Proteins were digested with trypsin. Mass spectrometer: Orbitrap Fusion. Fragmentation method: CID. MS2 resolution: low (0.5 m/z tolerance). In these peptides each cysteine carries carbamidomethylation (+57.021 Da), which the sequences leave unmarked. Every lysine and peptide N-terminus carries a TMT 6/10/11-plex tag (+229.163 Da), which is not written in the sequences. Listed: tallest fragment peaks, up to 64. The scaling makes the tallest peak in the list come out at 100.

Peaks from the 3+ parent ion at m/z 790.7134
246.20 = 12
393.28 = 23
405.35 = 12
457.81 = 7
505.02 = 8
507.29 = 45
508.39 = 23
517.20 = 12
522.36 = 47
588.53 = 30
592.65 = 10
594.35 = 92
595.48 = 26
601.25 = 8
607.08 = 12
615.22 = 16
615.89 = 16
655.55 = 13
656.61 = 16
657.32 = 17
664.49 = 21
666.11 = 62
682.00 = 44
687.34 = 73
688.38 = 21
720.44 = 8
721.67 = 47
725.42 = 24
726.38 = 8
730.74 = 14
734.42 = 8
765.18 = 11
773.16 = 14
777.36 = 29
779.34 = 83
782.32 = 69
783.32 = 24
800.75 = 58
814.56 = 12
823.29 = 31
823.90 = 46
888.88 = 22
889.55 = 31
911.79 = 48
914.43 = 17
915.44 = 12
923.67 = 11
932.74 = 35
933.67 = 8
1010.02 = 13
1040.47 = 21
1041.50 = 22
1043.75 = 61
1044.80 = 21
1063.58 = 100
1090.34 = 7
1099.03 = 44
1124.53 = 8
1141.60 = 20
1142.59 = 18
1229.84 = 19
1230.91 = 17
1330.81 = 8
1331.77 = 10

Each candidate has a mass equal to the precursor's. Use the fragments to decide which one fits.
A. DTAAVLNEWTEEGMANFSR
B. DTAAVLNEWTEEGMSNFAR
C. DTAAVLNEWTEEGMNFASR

Answer: B, DTAAVLNEWTEEGMSNFAR. Ion types: b and y; matched: 15 for A, 18 for B and 15 for C.

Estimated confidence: 99%
Assignments:
mz,ion
246.20,y2
393.28,y3
457.81,b7++
507.29,y4
517.20,b3
588.53,b4
594.35,y5
595.48,y5 iso1
655.55,y11-H2O++
664.49,y11++
666.11,b10++
687.34,b5
688.38,b5 iso1
721.67,b11-H2O++
725.42,y6
726.38,y6 iso1
730.74,b11++
782.32,y7
783.32,y7 iso1
800.75,b6
814.56,b13-H2O++
823.90,b13++
888.88,b14++
914.43,b7
915.44,b7 iso1
923.67,b15-H2O++
932.74,b15++
1040.47,y9
1043.75,b8
1044.80,b8 iso1
1124.53,y10-NH3
1141.60,y10
1142.59,y10 iso1
1229.84,b9
1230.91,b9 iso1
1330.81,b10